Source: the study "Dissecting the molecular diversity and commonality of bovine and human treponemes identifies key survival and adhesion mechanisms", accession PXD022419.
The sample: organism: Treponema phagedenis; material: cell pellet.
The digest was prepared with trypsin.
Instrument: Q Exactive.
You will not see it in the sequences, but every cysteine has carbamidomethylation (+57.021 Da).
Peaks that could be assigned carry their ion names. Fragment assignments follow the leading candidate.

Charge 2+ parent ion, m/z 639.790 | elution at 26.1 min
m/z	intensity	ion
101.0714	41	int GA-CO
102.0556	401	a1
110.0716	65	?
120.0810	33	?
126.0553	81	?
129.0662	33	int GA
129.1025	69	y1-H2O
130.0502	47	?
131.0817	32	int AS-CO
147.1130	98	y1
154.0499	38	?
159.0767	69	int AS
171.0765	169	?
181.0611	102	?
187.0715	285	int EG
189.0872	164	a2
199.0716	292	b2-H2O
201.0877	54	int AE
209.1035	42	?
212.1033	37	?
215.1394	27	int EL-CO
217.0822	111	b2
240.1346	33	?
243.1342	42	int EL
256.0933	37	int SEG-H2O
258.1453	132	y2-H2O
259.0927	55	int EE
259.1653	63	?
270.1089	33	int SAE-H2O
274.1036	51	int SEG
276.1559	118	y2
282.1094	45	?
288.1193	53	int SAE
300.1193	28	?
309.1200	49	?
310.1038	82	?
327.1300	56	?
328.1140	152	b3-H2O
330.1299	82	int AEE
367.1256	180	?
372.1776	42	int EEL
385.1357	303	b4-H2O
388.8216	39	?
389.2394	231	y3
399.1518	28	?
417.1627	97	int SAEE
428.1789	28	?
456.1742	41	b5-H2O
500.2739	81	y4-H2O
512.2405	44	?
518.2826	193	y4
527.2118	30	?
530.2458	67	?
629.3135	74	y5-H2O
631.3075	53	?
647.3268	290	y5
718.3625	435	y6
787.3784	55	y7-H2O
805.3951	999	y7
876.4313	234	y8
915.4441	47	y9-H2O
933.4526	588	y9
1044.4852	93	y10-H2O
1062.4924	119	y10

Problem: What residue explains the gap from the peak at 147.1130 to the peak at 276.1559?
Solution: The two peaks differ by 129.0429; this matches glutamate (E), residue mass 129.0426.

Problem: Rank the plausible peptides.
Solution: ESEGASAEELEK
Posterior probability: 99%
Could also be: -

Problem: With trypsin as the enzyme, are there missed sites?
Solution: None.

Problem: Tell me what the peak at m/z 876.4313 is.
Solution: The signal at m/z 876.4313 is annotated y8: the last 8 residues (ASAEELEK), charge 1+.

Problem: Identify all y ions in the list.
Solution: y1, y2, y3, y4, y5, y6, y7, y8, y9 and y10.

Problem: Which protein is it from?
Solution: Enoyl-[acyl-carrier-protein] reductase FabK (FUT82_07600, A0AAE6IV95, Treponema phagedenis), residues 244 to 255 (other genes whose proteins hold it: 1).